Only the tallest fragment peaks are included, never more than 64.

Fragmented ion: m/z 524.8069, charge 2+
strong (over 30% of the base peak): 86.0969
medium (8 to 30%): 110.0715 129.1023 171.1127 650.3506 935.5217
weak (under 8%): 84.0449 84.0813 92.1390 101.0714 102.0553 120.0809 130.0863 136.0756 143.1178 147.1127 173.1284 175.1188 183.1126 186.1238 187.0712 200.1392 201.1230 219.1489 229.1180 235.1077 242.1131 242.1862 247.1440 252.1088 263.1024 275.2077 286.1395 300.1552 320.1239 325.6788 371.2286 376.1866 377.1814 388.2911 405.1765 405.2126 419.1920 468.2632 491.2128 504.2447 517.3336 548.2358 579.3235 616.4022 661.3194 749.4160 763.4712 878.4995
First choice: IGDFVEIKK
P(correct): 0.99
Close rivals: none
PTMs: none
Chemical formula: C49H81N11O14
Bonds covered: 8 of 8
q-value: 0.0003
Ion assignments: 84.0449 immonium E-H2O | 84.0813 immonium K-NH3 | 86.0969 immonium L/I | 102.0553 immonium E | 120.0809 immonium F | 129.1023 y1-H2O | 130.0863 y1-NH3 | 143.1178 a2 | 147.1127 y1 | 171.1127 b2 | 201.1230 int(VE-CO) | 219.1489 int(FV-CO) | 229.1180 int(VE) | 235.1077 int(DF-CO) | 242.1862 int(IK) | 247.1440 int(FV) | 263.1024 int(DF) | 275.2077 y2 | 286.1395 b3 | 320.1239 int(GDF) | 371.2286 int(EIK) | 376.1866 int(FVE) | 388.2911 y3 | 419.1920 int(GDFV) | 468.2632 y8++ | 491.2128 int(DFVE) | 517.3336 y4 | 616.4022 y5 | 661.3194 b6 | 763.4712 y6 | 878.4995 y7 | 935.5217 y8

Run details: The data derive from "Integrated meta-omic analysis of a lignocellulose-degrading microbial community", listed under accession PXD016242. Enzyme used for proteolysis: trypsin. Acquired on Q Exactive with HCD.